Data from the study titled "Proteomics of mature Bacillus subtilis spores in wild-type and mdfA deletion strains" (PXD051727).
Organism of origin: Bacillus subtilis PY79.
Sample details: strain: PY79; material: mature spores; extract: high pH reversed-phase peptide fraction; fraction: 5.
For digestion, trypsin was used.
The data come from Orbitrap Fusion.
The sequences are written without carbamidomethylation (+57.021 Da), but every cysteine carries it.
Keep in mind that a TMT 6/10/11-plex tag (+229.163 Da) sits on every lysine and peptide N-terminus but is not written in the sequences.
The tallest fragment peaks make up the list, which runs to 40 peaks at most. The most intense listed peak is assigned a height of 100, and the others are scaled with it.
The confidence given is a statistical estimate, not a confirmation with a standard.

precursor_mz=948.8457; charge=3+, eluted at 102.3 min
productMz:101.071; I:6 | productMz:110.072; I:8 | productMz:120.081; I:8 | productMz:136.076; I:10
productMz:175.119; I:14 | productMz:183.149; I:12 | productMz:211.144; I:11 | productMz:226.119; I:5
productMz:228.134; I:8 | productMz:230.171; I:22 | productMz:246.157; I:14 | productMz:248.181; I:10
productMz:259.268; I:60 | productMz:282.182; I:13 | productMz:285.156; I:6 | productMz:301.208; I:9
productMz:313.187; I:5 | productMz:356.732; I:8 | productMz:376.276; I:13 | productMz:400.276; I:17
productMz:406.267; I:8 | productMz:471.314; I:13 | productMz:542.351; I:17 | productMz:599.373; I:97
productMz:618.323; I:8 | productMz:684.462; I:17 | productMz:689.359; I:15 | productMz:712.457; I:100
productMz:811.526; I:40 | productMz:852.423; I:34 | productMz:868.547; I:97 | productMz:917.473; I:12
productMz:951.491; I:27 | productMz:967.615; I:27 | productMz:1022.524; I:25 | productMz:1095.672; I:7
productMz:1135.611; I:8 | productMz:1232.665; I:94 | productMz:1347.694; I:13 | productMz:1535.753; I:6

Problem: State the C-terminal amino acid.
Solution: Arginine (R).

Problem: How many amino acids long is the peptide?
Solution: 27 residues.

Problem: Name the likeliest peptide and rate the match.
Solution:
#1 AVAAGIVGVQVDGMDPLAVYAATAEAR (0.99)

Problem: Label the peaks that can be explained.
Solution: 175.119 -> y(1) +R, 246.157 -> y(2) +A, 618.323 -> y(6), 689.359 -> y(7) +A, 852.423 -> y(8) +Y, 951.491 -> y(9) +V, 1022.524 -> y(10) +A, 1135.611 -> y(11) +L, 1232.665 -> y(12) +P, 1347.694 -> y(13) +D, 1535.753 -> y(15) +GM, 301.208 -> b(1) +A, 400.276 -> b(2) +V, 471.314 -> b(3) +A, 542.351 -> b(4) +A, 599.373 -> b(5) +G, 712.457 -> b(6) +I, 811.526 -> b(7) +V, 868.547 -> b(8) +G, 967.615 -> b(9) +V, 1095.672 -> b(10) +Q, 684.462 -> a(6), 183.149 -> internal-PL-CO, 211.144 -> internal-PL, 228.134 -> internal-VQ, 282.182 -> internal-PLA, 285.156 -> internal-GVQ, 313.187 -> internal-AAGI, 101.071 -> immonium Q, 136.076 -> immonium Y, 230.171 -> tag ion

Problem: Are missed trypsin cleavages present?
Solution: Zero missed sites.